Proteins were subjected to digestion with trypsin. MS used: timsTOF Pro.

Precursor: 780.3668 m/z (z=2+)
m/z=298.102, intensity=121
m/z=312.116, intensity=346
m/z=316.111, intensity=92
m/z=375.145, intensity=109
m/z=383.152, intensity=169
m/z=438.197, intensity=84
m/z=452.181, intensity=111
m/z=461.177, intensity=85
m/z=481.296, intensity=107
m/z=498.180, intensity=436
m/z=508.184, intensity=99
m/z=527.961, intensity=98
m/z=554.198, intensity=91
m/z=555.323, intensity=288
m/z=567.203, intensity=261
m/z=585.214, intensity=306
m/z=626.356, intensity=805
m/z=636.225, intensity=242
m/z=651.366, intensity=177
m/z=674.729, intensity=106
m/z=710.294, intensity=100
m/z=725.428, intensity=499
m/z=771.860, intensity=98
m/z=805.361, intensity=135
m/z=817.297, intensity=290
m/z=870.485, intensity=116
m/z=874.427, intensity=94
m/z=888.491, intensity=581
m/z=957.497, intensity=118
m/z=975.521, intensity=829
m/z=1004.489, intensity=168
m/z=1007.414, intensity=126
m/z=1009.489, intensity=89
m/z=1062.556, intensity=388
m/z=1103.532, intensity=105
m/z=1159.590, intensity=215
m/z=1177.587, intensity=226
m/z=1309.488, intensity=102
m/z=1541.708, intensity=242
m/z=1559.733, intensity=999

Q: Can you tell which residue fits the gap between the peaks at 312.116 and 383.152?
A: Taking the difference yields 71.036, in agreement with alanine (A), residue mass 71.037.

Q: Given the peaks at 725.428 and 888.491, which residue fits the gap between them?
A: Difference 163.063, in line with tyrosine (Y) (residue mass 163.063).

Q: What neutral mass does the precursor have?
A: 1558.719 Da [(m/z − 1.00728) × 2].

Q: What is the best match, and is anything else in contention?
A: {"[-17.0265]-QAEADSSYVASLHAK": "99%"}

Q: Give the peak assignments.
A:
  555.323 y5
  626.356 y6
  725.428 y7
  888.491 y8
  975.521 y9
  1062.556 y10
  1177.587 y11
  312.116 b3
  383.152 b4
  498.180 b5
  585.214 b6
  870.485 y8-H2O
  567.203 b6-H2O
  817.297 b8-H2O
  771.860 p-NH3^2+
  1559.733 p
  298.102 int. EAD-H2O
  316.111 int. EAD